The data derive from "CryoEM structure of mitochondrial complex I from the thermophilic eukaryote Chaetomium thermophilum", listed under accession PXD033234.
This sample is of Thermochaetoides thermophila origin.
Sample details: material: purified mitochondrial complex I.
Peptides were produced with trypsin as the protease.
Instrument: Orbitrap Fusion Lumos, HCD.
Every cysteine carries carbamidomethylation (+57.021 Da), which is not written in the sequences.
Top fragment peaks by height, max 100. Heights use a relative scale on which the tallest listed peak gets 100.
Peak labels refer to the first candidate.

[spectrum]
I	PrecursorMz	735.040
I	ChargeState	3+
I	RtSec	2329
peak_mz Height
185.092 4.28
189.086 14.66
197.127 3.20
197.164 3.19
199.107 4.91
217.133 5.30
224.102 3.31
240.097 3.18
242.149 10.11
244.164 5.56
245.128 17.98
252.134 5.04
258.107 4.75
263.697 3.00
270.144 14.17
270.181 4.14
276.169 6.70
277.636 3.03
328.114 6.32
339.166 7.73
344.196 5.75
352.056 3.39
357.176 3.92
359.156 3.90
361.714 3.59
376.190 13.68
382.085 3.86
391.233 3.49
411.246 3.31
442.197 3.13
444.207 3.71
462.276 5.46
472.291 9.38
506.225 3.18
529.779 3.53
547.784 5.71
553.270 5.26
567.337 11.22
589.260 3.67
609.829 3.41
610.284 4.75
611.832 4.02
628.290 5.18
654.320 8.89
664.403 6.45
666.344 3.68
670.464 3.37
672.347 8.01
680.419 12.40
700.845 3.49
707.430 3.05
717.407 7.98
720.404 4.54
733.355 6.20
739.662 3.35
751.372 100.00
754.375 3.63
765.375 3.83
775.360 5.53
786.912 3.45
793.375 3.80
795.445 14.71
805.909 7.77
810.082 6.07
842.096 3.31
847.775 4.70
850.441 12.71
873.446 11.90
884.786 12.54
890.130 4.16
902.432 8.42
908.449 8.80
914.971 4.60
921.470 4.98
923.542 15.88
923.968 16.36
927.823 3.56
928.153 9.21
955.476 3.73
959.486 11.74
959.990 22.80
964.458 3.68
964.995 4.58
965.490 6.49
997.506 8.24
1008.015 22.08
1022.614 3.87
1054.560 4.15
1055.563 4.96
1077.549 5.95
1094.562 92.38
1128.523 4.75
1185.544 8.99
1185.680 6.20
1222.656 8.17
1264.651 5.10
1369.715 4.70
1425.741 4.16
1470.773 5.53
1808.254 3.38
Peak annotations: 751.372 [y7], 1094.562 [y10], 959.990 [y18²⁺ 13C], 1008.015 [y19²⁺], 245.128 [int. PF], 923.968 [y17²⁺], 189.086 [b2], 270.144 [int. PAT], 376.190 [y7²⁺], 850.441 [y8], 873.446 [y16²⁺], 959.486 [y18²⁺], 472.291 [int. KPFV], 654.320 [y6], 997.506 [y9], 1222.656 [y11], 672.347 [y19³⁺], 339.166 [b4-H2O], 276.169 [int. FK], 733.355 [y7-H2O], 344.196 [int. PFV], 547.784 [y10²⁺], 1470.773 [y13], 217.133 [int. PF-CO], 553.270 [y5], 252.134 [int. PAT-H2O], 199.107 [int. PT], 1369.715 [y12], 914.971 [y17-H2O²⁺], 185.092 [int. SP], 611.832 [y11²⁺], 357.176 [b4], 444.207 [int. PATSS], 197.127 [int. VP]
What it could be:
  TSPATSSTTFKPFVPTSSFGR (secure, 99%)
Formula: C99H151N25O32
Calculated monoisotopic mass: 2202.0957 Da
Bond coverage: 13 of 20
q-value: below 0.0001
From protein: Putative calcium ion binding protein (CTHT_0015240, G0S1Y0)
Measured neutral mass: 2202.098 Da
Order taken from the database: T1-S2, S6-T8, S17-R21